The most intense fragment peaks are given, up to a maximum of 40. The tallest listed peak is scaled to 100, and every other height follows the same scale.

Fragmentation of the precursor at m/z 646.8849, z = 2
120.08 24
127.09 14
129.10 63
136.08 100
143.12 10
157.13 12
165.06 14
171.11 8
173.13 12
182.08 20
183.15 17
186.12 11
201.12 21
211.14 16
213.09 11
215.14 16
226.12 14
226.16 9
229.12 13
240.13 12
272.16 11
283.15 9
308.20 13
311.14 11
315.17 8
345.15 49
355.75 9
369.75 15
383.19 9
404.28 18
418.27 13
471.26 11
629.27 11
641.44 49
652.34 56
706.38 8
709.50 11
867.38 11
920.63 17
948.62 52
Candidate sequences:
1. KKTVALPPIYY | 0.99
Chemical formula: C64H101N13O15
Precursor mass error: +1.0 ppm
Matched intensity: 61%
Bonds covered: 5 of 10
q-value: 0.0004
Source protein: SAP domain-containing protein (acin-1, P91156)
Residues: 522-532
Precursor neutral mass: 1291.755 Da
Order taken from the database: K1-L6
Peaks accounted for: immonium Y at 136.08 | int VA-28 at 143.12 | int VA at 171.11 | int TV-28 at 173.13 | y1 at 182.08 | int LP-28 at 183.15 | int TV at 201.12 | int LP at 211.14 | int TVA at 272.16 | int LPP at 308.20 | y2 at 345.15 | b7^2+ at 369.75 | b8^2+ at 418.27 | int PPIY at 471.26 | b6 at 641.44 | y5 at 652.34 | a9 at 920.63 | b9 at 948.62

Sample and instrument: The sample originates from Caenorhabditis elegans. Experimental condition: strain: syp-4::ha(ie29); gfp::cosa-1(meIs8); genotype: HA-tagged SYP-4, GFP-tagged COSA-1; material: meiotic nuclei from germline; time: young adult (48 hours after L1); medium: peptone-enriched nematode growth medium with E. coli OP50; treatment: bait: anti-HA antibody (SYP-4::HA); extract: anti-HA immunoprecipitation, in-gel digestion. The digesting enzyme was chymotrypsin.